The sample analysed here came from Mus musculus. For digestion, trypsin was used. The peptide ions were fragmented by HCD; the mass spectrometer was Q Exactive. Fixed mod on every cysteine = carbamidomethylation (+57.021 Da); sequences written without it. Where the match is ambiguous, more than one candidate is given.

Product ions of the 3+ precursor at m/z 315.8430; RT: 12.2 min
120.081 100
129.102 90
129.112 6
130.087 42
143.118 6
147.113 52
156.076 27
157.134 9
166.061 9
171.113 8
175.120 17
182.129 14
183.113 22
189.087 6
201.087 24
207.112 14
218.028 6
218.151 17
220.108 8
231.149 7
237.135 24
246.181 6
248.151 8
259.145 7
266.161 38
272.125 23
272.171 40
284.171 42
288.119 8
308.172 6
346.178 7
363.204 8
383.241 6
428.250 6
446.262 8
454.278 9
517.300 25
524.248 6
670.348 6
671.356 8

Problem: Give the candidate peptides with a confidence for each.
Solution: KFSEAVHK
Match confidence: 0.99

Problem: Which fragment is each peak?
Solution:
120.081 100 imm. F
129.102 90 y1-H2O
129.112 6 none
130.087 42 y1-NH3
143.118 6 none
147.113 52 y1
156.076 27 none
157.134 9 none
166.061 9 none
171.113 8 none
175.120 17 none
182.129 14 none
183.113 22 none
189.087 6 none
201.087 24 none
207.112 14 none
218.028 6 none
218.151 17 none
220.108 8 none
231.149 7 none
237.135 24 none
246.181 6 none
248.151 8 none
259.145 7 b2-NH3
266.161 38 y2-H2O
272.125 23 none
272.171 40 none
284.171 42 y2
288.119 8 internal SEA
308.172 6 internal AVH
346.178 7 b3-NH3
363.204 8 b3
383.241 6 y3
428.250 6 none
446.262 8 none
454.278 9 y4
517.300 25 none
524.248 6 none
670.348 6 y6
671.356 8 none

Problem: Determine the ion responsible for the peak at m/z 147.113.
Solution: The signal at m/z 147.113 is annotated y1: the last residue (K), charge 1+.

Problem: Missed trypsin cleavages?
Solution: 1 missed: after K1.